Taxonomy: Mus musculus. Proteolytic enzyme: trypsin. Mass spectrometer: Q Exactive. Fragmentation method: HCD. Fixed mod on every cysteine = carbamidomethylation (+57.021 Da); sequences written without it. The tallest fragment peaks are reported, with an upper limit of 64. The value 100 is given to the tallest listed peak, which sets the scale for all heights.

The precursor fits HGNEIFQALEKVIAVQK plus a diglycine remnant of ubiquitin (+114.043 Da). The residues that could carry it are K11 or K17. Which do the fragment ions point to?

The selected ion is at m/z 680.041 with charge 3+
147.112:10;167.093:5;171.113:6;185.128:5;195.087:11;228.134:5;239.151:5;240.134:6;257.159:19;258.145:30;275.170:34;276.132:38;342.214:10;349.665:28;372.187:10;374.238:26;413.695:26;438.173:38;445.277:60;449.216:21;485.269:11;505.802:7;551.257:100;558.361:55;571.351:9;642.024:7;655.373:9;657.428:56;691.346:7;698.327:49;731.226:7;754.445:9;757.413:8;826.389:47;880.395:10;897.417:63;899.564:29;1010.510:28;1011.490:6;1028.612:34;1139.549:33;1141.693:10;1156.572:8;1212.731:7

K11 bears the modification, and the peptide is HGNEIFQALEK[GG]VIAVQK. Looking at y4 at 445.277, y5 at 558.361 and y6 at 657.428, the match is with K11, not with K17.

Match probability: 99%
Explained peaks: y1 (147.112), a2 (167.093), int(AV) (171.113), int(AL) (185.128), b2 (195.087), int(VQ) (228.134), y2-H2O (257.159), y2-NH3 (258.145), y2 (275.170), b5++ (276.132), int(K[GG]V) (342.214), b6++ (349.665), int(EK[GG]) (372.187), y3 (374.238), b7++ (413.695), b4 (438.173), y4 (445.277), b8++ (449.216), int(LEK[GG]) (485.269), y8-H2O++ (505.802), b5 (551.257), y5 (558.361), y9++ (571.351), y6 (657.428), b11++ (691.346), b6 (698.327), b7 (826.389), b8-NH3 (880.395), b8 (897.417), y7 (899.564), b9 (1010.510), y8 (1028.612), b10 (1139.549), y9 (1141.693), y10 (1212.731)